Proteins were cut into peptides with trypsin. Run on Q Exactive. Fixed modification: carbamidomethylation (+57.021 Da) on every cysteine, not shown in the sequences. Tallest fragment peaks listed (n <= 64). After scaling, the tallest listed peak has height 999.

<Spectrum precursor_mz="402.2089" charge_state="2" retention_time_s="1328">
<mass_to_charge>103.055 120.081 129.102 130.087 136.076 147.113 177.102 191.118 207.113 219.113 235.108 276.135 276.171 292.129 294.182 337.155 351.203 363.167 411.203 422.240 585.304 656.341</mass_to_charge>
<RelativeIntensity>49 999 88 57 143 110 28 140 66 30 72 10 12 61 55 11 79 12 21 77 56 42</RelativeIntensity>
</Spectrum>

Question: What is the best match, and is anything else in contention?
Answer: FAYAGFK
Confidence: very high

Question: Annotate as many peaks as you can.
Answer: 147.11 = y1, 294.18 = y2, 351.20 = y3, 422.24 = y4, 585.30 = y5, 656.34 = y6, 219.11 = b2, 129.10 = y1-H2O, 130.09 = y1-NH3, 276.17 = y2-H2O, 191.12 = a2, 207.11 = int(AY-CO), 235.11 = int(AY), 276.14 = int(AGF), 292.13 = int(YAG), 363.17 = int(AYAG), 120.08 = immonium F, 136.08 = immonium Y

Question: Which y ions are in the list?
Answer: y1, y2, y3, y4, y5 and y6.

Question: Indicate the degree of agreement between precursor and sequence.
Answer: The calculated m/z is 402.2080, so the error is +2.3 ppm.

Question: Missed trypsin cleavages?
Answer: Zero.

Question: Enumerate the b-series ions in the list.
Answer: b2.